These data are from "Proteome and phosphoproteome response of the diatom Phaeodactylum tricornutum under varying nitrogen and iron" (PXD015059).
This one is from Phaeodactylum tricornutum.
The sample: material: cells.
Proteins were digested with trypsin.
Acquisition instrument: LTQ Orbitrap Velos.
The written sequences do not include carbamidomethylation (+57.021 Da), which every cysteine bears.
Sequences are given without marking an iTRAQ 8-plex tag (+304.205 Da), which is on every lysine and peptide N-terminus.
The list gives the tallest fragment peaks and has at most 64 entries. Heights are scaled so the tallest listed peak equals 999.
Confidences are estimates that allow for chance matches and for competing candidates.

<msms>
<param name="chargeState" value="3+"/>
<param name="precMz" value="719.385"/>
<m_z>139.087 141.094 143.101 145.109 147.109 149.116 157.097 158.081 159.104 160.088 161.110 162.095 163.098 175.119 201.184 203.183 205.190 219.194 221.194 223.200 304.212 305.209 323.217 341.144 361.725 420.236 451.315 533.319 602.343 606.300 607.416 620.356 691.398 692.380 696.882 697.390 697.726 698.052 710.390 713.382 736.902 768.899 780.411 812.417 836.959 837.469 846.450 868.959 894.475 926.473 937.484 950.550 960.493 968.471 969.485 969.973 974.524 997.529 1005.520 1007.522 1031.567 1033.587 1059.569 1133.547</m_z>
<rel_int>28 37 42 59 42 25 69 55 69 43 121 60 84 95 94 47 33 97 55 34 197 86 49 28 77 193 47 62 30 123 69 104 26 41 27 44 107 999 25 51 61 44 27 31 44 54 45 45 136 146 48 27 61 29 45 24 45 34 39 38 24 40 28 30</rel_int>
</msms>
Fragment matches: 175.119 y1, 607.416 y2, 304.212 y2^2, 361.725 y3^2, 837.469 y4, 950.550 y5, 768.899 y10^2, 812.417 y11^2, 868.959 y12^2, 420.236 b1, 533.319 b2, 620.356 b3, 846.450 b5, 960.493 b6, 1059.569 b7, 1033.587 y6-64, 736.902 y10-64^2, 836.959 y12-64^2, 602.343 b3-18, 1031.567 a7, 698.052 prec-64^3, 713.382 prec-18^3, 341.144 int. PEN, 305.209 cleaved tag
Proposed sequence: DLSPENVM[Oxidation]IDDKR
Assignment confidence: almost certain
Modifications: oxidation on M8 | Formula: C77[13C]14H154N24[15N]2O31S | Matched intensity: 53% | Backbone bonds with an ion: 11 of 12 | Species: Phaeodactylum tricornutum